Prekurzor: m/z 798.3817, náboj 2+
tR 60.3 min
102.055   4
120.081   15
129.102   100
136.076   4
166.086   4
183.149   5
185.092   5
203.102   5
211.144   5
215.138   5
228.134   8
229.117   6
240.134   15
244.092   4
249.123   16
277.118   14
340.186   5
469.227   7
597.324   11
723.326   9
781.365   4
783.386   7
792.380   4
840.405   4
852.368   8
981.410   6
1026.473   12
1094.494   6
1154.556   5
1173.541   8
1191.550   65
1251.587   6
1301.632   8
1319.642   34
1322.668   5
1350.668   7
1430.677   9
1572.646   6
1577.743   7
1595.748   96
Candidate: FEKPLEEKGEGGEF
Conf.: 99%
Formula: C72H106N16O25
Protein match: SERPINE1 mRNA-binding protein 1 (Serbp1, Q9CY58)
Protein positions: 138-151
Species: Mus musculus
Labelled peaks:
mz,ion
102.055,imm. E
120.081,imm. F
166.086,y1
244.092,internal GEG
249.123,a2
277.118,b2
340.186,internal PLE
469.227,internal PLEE
597.324,internal PLEEK
723.326,y7
852.368,y8
981.410,y9
1094.494,y10
1173.541,y11-H2O
1191.550,y11
1301.632,b12
1319.642,y12
1430.677,b13
1595.748,precursor

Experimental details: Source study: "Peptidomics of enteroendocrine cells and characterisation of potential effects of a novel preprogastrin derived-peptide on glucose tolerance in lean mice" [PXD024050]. Species sampled: Mus musculus. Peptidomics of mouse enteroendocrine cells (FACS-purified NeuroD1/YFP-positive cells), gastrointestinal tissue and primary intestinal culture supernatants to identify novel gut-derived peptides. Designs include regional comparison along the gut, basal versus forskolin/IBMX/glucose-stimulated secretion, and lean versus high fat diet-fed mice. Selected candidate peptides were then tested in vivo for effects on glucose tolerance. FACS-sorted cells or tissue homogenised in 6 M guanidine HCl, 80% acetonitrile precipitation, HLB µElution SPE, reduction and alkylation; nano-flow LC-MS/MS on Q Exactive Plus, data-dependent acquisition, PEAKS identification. The peptides under study were measured in the absence of a protease digestion step.